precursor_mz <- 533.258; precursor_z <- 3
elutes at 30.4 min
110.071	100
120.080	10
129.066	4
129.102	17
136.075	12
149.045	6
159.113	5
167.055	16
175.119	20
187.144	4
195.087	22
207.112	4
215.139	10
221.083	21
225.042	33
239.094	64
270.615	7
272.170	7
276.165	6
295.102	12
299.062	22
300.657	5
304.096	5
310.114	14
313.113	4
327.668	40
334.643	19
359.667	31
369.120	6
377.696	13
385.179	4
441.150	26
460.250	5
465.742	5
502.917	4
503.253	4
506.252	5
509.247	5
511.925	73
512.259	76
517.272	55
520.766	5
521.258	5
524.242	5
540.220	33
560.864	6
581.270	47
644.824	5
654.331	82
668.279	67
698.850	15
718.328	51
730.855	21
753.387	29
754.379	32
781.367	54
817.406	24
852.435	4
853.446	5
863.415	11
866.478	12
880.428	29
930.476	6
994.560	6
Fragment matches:
m/z 175.119: y1
m/z 276.165: y2
m/z 524.242: y4
m/z 581.270: y5
m/z 718.328: y6
m/z 359.667: y6++
m/z 817.406: y7
m/z 930.476: y8
m/z 465.742: y8++
m/z 644.824: y11++
m/z 730.855: y13++
m/z 195.087: b2
m/z 310.114: b3
m/z 441.150: b4
m/z 221.083: b4++
m/z 540.220: b5
m/z 270.615: b5++
m/z 668.279: b6
m/z 334.643: b6++
m/z 781.367: b7
m/z 880.428: b8
m/z 509.247: b9++
m/z 460.250: y4-CH4SO
m/z 517.272: y5-CH4SO
m/z 654.331: y6-CH4SO
m/z 327.668: y6-CH4SO++
m/z 866.478: y8-CH4SO
m/z 520.766: y9-H2O++
m/z 521.258: y9-NH3++
m/z 698.850: y13-CH4SO++
m/z 863.415: b8-NH3
m/z 852.435: a8
m/z 511.925: precursor-CH4SO+++
m/z 304.096: int. GDM
m/z 110.071: immonium H
m/z 512.259: precursor-CH4SO+++ iso1
Interpretation: HGDMVQLVHGM[Oxidation]TTR - confident, 99%
Modifications: oxidation on M11
Calculated mass: 1596.7501 Da
Explained intensity: 74%
Bonds covered: 12 of 13
Protein: Protein O-mannosyl-transferase 1 (POMT1, Q9Y6A1)
Protein positions: 397-410
Organism: Homo sapiens
Measured neutral mass: 1596.752 Da

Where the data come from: Sample origin: Homo sapiens. Enzymatic digestion was performed using trypsin. Fragmentation type: HCD.